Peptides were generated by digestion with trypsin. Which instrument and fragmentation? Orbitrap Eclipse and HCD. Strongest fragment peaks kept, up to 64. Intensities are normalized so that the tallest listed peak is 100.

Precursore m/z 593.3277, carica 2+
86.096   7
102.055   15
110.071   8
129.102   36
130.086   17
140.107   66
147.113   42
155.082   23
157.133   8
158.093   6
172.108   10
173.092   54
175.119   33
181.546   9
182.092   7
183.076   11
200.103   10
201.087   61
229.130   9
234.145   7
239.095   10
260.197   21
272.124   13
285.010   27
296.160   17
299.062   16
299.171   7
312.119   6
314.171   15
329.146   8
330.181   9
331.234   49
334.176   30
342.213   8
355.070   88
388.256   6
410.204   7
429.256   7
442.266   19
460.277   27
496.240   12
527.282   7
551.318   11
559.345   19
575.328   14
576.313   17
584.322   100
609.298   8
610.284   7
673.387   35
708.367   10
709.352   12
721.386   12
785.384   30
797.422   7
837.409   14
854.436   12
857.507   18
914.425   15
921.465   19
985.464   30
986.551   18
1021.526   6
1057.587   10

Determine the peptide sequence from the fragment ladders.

The precursor ion at m/z 593.3277 carries charge 2+, so its neutral mass is 1184.641 Da.

y series, read from the C-terminus, beginning at water plus a proton (19.018):
y1 147.113: +128.095 = K
y? 331.234: +184.121 = a gap that could be A + L/I
y? 460.277: +129.043 = E
y? 559.345: +99.068 = V
y? 673.387: +114.042 = N
y? 857.507: +184.120 = a gap that could be A + L/I
y? 986.551: +129.044 = E
y? 1057.587: +71.036 = A
MH+ minus the last y ion: 128.06 = Q

Beginning at a proton (1.007), read the b ions from the N-terminus:
b2 200.103: +199.096 = a gap that could be A + Q
b3 329.146: +129.043 = E

The steps fix QAE[184.120]NVE[184.121]K, where a mass stands for residues that they leave open.

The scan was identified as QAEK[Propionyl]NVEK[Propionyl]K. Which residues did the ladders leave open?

K[Propionyl] accounts for the 184.120 gap (calc. 184.121).
K[Propionyl] accounts for the 184.121 gap (calc. 184.121).
Calculated mass 1184.640 Da; observed 1184.641 Da.

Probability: 0.90
Matched peaks: 147.11 [y1] | 331.23 [y2] | 460.28 [y3] | 559.35 [y4] | 673.39 [y5] | 857.51 [y6] | 429.26 [y6(2+)] | 986.55 [y7] | 1057.59 [y8] | 200.10 [b2] | 329.15 [b3] | 129.10 [y1-18] | 130.09 [y1-17] | 442.27 [y3-18] | 182.09 [b2-18] | 183.08 [b2-17] | 312.12 [b3-17] | 496.24 [b4-17] | 609.30 [b5-18] | 610.28 [b5-17] | 708.37 [b6-18] | 709.35 [b6-17] | 837.41 [b7-18] | 1021.53 [b8-18] | 172.11 [a2] | 584.32 [prec-18(2+)] | 527.28 [internal-EK[Propionyl]NV] | 102.06 [immonium E]